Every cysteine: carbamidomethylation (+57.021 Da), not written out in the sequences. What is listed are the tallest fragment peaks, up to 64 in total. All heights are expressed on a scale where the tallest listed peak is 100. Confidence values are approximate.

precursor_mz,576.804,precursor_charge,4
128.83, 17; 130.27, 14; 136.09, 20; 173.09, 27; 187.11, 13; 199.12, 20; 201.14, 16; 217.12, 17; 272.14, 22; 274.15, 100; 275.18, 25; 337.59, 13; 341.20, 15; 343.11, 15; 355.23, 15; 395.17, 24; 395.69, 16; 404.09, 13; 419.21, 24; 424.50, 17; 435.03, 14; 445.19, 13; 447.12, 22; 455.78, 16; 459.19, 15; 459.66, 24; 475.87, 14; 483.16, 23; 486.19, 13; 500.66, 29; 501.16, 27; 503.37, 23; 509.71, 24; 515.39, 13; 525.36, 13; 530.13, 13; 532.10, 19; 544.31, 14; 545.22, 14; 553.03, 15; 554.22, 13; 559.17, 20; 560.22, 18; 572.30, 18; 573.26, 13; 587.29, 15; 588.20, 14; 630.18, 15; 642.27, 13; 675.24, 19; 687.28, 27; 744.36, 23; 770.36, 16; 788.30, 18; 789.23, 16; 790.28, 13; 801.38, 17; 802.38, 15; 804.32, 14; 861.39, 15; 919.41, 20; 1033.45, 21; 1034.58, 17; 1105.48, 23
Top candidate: ISIN(+0.98)KDNTTIVADGGTAEEVKK
Probability correct: 30%
Other contenders: ISINKDN(+0.98)TTIVADGGTAEEVKK [25%]
These differ only in where the modification sits.
Annotated peaks under the best match: 173.09 is a2, 201.14 is b2, 503.37 is y4, 545.22 is y16³⁺, 553.03 is y11²⁺, 801.38 is b16²⁺, 804.32 is y7, 861.39 is y8, 1033.45 is y10, 1034.58 is y10 13C

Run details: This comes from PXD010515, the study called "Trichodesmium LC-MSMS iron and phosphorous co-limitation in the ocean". This one is from Trichodesmium erythraeum IMS101. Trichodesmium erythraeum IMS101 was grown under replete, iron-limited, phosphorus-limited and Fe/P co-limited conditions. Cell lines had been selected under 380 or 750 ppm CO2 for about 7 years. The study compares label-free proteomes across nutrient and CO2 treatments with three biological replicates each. Recorded for this sample: strain: IMS101. Digestion was done with trypsin. Spectra were acquired on Orbitrap Fusion. Fragments were measured at unit resolution, so match them within 0.5 m/z.